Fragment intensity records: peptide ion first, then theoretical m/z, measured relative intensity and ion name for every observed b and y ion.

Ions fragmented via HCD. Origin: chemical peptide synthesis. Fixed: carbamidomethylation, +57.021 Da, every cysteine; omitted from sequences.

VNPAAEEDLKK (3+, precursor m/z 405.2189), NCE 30
147.113/62.8 y1
194.650/13.9 y3^2+
214.119/43.1 b2
252.163/4.5 y4^2+
275.208/21.4 y2
381.206/5.2 y6^2+
388.292/20.3 y3
416.724/9.4 y7^2+
452.243/20.5 y8^2+
500.769/100.0 y9^2+
503.319/8.9 y4
534.272/4.2 b10^2+
632.361/17.0 y5
761.404/14.0 y6
832.441/60.8 y7
903.478/52.2 y8

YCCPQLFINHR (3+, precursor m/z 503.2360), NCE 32
175.119/74.6 y1
312.178/27.9 y2
324.101/34.2 b2
343.690/13.6 y5^2+
426.221/76.8 y3
484.132/52.9 b3
512.788/58.4 y8^2+
539.305/84.3 y4
592.803/27.9 y9^2+
672.819/13.0 y10^2+
686.373/100.0 y5
709.243/22.0 b5
799.457/71.7 y6
927.516/24.7 y7
1024.569/38.6 y8

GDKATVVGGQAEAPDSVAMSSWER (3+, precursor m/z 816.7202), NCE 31
175.119/26.1 y1
304.162/5.4 y2
372.188/10.5 b4
398.176/3.3 y6^2+
473.235/10.2 b5
490.241/5.6 y3
492.759/4.4 b11^2+
572.304/17.7 b6
577.273/13.5 y4
632.785/17.3 y11^2+
664.305/44.0 y5
668.304/10.5 y12^2+
671.372/19.1 b7
785.415/12.3 b9
795.345/50.5 y6
866.383/100.0 y7
913.474/7.9 b10
965.451/20.2 y8
984.511/12.7 b11
1052.483/44.4 y9
1113.553/15.3 b12
1167.510/24.6 y10
1184.591/16.1 b13
1264.563/91.0 y11
1335.600/20.1 y12
1464.642/6.8 y13

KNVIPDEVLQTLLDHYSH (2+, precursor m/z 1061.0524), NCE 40
156.077/57.7 y1
243.109/44.1 y2
243.145/44.8 b2
342.214/100.0 b3
406.172/37.5 y3
455.298/64.9 b4
543.231/58.1 y4
658.258/24.6 y5
667.377/6.8 b6
771.342/18.4 y6
884.426/14.4 y7
985.474/13.8 y8
1113.532/4.4 y9
1226.616/11.4 y10

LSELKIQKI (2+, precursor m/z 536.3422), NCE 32
132.102/11.0 y1
201.123/46.7 b2
260.197/41.8 y2
315.221/1.4 y5^2+
330.166/35.8 b3
371.763/7.4 y6^2+
388.255/11.6 y3
436.284/8.7 y7^2+
443.250/11.7 b4
470.795/14.9 b8^2+
479.800/100.0 y8^2+
501.340/25.2 y4
571.345/31.7 b5
629.434/43.9 y5
684.429/22.1 b6
742.519/41.9 y6
812.488/20.1 b7
871.561/48.4 y7
940.583/9.5 b8
958.593/74.5 y8

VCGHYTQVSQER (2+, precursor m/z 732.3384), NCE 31
175.119/15.0 y1
454.187/28.8 b4
519.252/21.6 y4
574.278/55.2 y9^2+
602.789/19.8 y10^2+
617.250/18.9 b5
682.804/51.3 y11^2+
846.356/17.0 b7
847.427/100.0 y7
1010.490/93.5 y8
1204.571/63.8 y10

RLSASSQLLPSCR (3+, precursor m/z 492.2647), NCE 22
175.119/1.0 y1
258.150/0.4 b5^2+
260.121/16.1 y4^2+
270.192/0.4 b2
301.666/0.5 b6^2+
316.663/5.0 y5^2+
365.696/8.3 b7^2+
373.205/0.3 y6^2+
422.182/2.2 y3
422.238/24.0 b8^2+
428.262/0.8 b4
437.234/0.5 y7^2+
478.780/7.2 b9^2+
480.750/0.3 y8^2+
515.294/3.4 b5
519.234/100.0 y4
602.326/2.5 b6
632.318/13.6 y5
730.384/29.6 b7
745.403/6.2 y6
843.468/33.6 b8
956.552/6.1 b9

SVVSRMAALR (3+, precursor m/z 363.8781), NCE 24
175.119/2.8 y1
187.108/6.2 b2
288.203/0.2 y2
359.213/0.2 y6^2+
359.240/0.3 y3
402.729/12.1 y7^2+
430.277/1.2 y4
452.263/100.0 y8^2+
458.258/0.2 b9^2+
501.797/3.8 y9^2+
561.318/1.4 y5

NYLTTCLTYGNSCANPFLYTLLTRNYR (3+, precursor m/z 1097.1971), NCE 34
175.119/29.6 y1
278.114/68.0 b2
391.198/60.0 b3
452.225/8.8 y3
492.245/12.5 b4
600.330/11.8 y9^2+
778.933/22.6 y12^2+
835.954/9.5 y13^2+
871.473/9.9 y14^2+
951.488/13.8 y15^2+
995.004/32.4 y16^2+
1052.026/25.0 y17^2+
1080.536/100.0 y18^2+
1162.068/59.4 y19^2+
1212.592/90.4 y20^2+
1269.134/33.9 y21^2+
1349.149/47.4 y22^2+
1450.197/59.0 y24^2+
1506.739/14.7 y25^2+

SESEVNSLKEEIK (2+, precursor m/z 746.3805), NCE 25
147.113/23.8 y1
217.082/39.1 b2
260.197/43.7 y2
304.114/6.9 b3
389.239/4.6 y3
433.157/22.3 b4
518.282/14.6 y4
530.306/11.2 y9^2+
532.225/5.8 b5
594.827/15.6 y10^2+
638.343/100.0 y11^2+
646.377/15.6 y5
702.864/12.1 y12^2+
759.461/11.2 y6
846.493/17.9 y7
960.536/64.9 y8
1059.604/32.4 y9
1103.521/12.0 b10
1188.647/11.8 y10
1232.564/49.5 b11
1275.679/24.7 y11
1345.648/17.5 b12

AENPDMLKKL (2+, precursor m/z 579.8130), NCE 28
132.102/4.4 y1
201.087/74.8 b2
260.197/24.8 y2
315.130/29.0 b3
374.225/2.1 y6^2+
388.292/12.9 y3
422.752/30.8 y7^2+
479.773/76.1 y8^2+
501.376/6.4 y4
514.266/4.1 b9^2+
527.210/3.7 b5
544.294/12.3 y9^2+
632.416/14.5 y5
658.250/3.6 b6
747.443/12.1 y6
771.334/7.0 b7
844.496/100.0 y7
899.429/1.6 b8
958.539/36.5 y8
1027.524/2.6 b9
1087.582/1.7 y9

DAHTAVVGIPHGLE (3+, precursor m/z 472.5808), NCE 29
148.060/13.2 y1
187.071/1.1 b2
248.611/0.7 b5^2+
261.145/1.5 y2
276.642/4.5 y5^2+
298.145/1.8 b6^2+
318.166/0.9 y3
324.130/5.3 b3
333.184/1.5 y6^2+
347.680/1.4 b7^2+
361.695/0.8 y7^2+
376.190/3.7 b8^2+
411.229/5.0 y8^2+
425.178/7.7 b4
455.225/10.6 y4
496.215/46.3 b5
549.788/0.9 b11^2+
552.278/100.0 y5
578.299/4.4 b12^2+
595.283/81.6 b6
615.336/0.9 y12^2+
634.841/1.2 b13^2+
650.854/0.6 y13^2+
665.362/5.9 y6
694.352/7.5 b7
722.383/40.7 y7
751.373/41.0 b8
821.452/6.7 y8
864.457/1.5 b9

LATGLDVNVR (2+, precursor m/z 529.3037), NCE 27
175.119/7.6 y1
185.128/76.6 b2
274.187/3.7 y2
286.176/18.4 b3
301.666/0.2 y5^2+
343.198/8.9 b4
358.208/9.9 y6^2+
386.719/3.7 y7^2+
388.230/20.0 y3
437.243/69.9 y8^2+
456.282/4.6 b5
472.762/6.1 y9^2+
487.299/33.8 y4
571.309/2.0 b6
602.326/87.7 y5
670.377/0.5 b7
715.410/31.4 y6
772.431/67.7 y7
784.420/0.2 b8
873.479/100.0 y8
944.516/20.9 y9